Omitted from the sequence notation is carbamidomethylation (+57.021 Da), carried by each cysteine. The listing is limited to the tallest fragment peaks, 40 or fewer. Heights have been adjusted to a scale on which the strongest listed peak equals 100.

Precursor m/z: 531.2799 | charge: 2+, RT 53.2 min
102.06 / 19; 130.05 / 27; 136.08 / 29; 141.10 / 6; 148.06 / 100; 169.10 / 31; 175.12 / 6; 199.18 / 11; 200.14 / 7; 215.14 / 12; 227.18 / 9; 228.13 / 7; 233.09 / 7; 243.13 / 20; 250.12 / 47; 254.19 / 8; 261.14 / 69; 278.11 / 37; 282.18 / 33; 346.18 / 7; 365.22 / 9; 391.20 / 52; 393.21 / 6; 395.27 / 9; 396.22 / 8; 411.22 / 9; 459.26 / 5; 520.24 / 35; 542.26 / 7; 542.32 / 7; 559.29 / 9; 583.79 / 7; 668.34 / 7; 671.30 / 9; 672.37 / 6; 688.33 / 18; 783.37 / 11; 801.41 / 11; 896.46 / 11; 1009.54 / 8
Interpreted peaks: y1 at 148.06 | y2 at 261.14 | y5 at 542.32 | b2 at 278.11 | b3 at 391.20 | b4 at 520.24 | b6 at 688.33 | b7 at 801.41 | y1-H2O at 130.05 | y2-H2O at 243.13 | b6-NH3 at 671.30 | a2 at 250.12 | internal PA-CO at 141.10 | internal PA at 169.10 | internal IL-CO at 199.18 | internal IL at 227.18 | internal PAI at 282.18 | internal PAIL at 395.27 | internal LEPA at 411.22 | immonium E at 102.06 | immonium Y at 136.08
Possible sequences:
  NYLEPAILE, confident, 99%
Molecular formula: C49H76N10O16; Mass error: +1.1 ppm; Bonds covered: 6 of 8; Taxon: Homo sapiens; Measured neutral mass: 1060.545 Da; Order not shown by the fragments: N1-Y2, P5-A6

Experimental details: Species: Homo sapiens. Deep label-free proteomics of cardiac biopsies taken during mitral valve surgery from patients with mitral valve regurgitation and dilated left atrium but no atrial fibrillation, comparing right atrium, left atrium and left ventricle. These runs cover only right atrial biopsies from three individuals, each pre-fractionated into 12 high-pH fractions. Experimental condition: material: right atrium biopsy; clinical group: mitral valve regurgitation; fraction: 11. Enzymatic digestion was performed using trypsin. Spectra were recorded on Q Exactive using HCD fragmentation.